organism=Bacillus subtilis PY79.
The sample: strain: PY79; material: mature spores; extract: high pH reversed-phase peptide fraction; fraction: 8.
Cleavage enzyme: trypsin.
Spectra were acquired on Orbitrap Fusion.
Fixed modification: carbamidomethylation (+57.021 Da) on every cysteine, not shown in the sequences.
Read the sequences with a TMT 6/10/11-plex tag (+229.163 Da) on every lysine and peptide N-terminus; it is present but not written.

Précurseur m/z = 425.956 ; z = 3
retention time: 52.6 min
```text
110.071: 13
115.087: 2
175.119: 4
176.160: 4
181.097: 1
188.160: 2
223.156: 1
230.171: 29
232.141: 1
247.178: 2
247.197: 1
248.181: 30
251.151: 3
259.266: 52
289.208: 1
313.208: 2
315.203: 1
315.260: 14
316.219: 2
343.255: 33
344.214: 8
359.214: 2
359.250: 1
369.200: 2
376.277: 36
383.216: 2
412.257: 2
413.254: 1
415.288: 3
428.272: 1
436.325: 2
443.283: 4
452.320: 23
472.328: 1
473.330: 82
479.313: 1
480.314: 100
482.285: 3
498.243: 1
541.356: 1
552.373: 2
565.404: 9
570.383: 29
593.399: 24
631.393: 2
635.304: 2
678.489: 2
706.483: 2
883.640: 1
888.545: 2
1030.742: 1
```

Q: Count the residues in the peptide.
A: Residue count: 7.

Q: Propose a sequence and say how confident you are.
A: IHLIPPK
Confidence: confident

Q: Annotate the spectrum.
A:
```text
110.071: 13 imm H
115.087: 2 none
175.119: 4 none
176.160: 4 none
181.097: 1 none
188.160: 2 none
223.156: 1 int(HL-CO)
230.171: 29 cleaved tag
232.141: 1 none
247.178: 2 none
247.197: 1 none
248.181: 30 none
251.151: 3 int(HL)
259.266: 52 none
289.208: 1 none
313.208: 2 none
315.203: 1 none
315.260: 14 a1
316.219: 2 none
343.255: 33 b1
344.214: 8 none
359.214: 2 none
359.250: 1 y1-NH3
369.200: 2 none
376.277: 36 y1
383.216: 2 none
412.257: 2 none
413.254: 1 none
415.288: 3 none
428.272: 1 none
436.325: 2 none
443.283: 4 none
452.320: 23 a2
472.328: 1 none
473.330: 82 y2
479.313: 1 none
480.314: 100 b2
482.285: 3 none
498.243: 1 none
541.356: 1 none
552.373: 2 y3-H2O
565.404: 9 a3
570.383: 29 y3
593.399: 24 b3
631.393: 2 none
635.304: 2 none
678.489: 2 a4
706.483: 2 b4
883.640: 1 none
888.545: 2 none
1030.742: 1 none
```

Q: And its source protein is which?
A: Probable ribosomal RNA small subunit methyltransferase B (rsmB, P94464), residues 173 to 179.

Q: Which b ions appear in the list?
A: b1, b2, b3 and b4.